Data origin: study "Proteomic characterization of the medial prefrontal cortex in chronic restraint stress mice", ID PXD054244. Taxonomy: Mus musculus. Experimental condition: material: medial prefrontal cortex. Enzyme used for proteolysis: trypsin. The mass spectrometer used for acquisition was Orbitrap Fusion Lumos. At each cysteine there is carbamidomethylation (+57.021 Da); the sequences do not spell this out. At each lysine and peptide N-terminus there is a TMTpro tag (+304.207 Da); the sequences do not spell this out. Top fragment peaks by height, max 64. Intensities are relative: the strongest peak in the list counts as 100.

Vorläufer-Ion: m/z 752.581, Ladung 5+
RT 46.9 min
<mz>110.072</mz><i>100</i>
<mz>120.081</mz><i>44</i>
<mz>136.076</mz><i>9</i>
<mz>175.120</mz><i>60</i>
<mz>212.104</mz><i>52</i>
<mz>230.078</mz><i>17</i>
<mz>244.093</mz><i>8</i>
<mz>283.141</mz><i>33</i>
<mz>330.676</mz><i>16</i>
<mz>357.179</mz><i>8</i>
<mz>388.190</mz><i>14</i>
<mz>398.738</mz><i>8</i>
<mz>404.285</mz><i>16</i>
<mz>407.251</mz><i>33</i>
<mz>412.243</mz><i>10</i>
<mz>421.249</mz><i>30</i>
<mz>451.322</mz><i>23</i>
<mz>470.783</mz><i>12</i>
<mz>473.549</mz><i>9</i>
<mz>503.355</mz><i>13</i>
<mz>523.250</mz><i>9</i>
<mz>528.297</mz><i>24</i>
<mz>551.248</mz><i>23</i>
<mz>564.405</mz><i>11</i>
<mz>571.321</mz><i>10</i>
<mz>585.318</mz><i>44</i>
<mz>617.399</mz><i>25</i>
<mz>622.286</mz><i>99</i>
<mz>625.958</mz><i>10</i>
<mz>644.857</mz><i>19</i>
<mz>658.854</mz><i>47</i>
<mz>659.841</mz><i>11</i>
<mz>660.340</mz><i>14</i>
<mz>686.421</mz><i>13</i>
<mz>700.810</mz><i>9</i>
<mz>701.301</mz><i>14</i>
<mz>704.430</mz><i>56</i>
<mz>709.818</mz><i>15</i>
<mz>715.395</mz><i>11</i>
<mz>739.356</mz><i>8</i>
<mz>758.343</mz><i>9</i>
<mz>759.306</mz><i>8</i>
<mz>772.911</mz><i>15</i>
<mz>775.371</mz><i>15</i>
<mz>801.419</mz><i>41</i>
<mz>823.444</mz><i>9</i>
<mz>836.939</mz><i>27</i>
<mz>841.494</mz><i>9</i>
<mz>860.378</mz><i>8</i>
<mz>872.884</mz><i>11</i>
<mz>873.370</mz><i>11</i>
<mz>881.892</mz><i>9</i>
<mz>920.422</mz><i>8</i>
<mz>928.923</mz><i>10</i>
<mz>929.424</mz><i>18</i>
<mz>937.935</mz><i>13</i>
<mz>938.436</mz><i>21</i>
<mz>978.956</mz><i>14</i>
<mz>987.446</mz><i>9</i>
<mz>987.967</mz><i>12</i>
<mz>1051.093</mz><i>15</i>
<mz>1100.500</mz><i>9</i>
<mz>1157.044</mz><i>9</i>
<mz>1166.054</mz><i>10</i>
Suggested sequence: VVNSHVDNFLDGALVLEVDERDQDDEEARR, 99%
Theoretical neutral mass: 3757.8468 Da
Matched intensity: 65%
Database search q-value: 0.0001
Protein: Sodium/calcium exchanger 1 (Slc8a1, P70414)
Species: Mus musculus
Identified fragments: 110.072 Imm-H | 175.120 y1 | 704.430 b4 | 658.854 b9^2 | 585.318 b8^2 | 120.081 Imm-F | 801.419 b12^2 | 421.249 b5^2 | 836.939 b13^2 | 617.399 b3 | 528.297 b7^2 | 938.436 y15^2 isotope | 929.424 y15-NH3^2 | 230.078 DN internal | 330.676 y5^2 | 404.285 b1 | 772.911 b11^2 | 709.818 y11^2 | 775.371 y6 | 978.956 y16-NH3^2 | 701.301 y11-NH3^2 | 660.340 y5 | 388.190 y6^2 | 937.935 y15^2 | 686.421 b4-H2O | 503.355 b2 | 470.783 b6^2 | 872.884 y14-NH3^2 | 715.395 b10^2 | 873.370 y7-NH3 | 928.923 y15-H2O^2 | 412.243 b5-H2O^2 | 473.549 y11^3 | 841.494 b5 | 1157.044 y20-NH3^2 | 700.810 y11-H2O^2 | 758.343 y6-NH3 | 244.093 DQ internal | 357.179 LDGA internal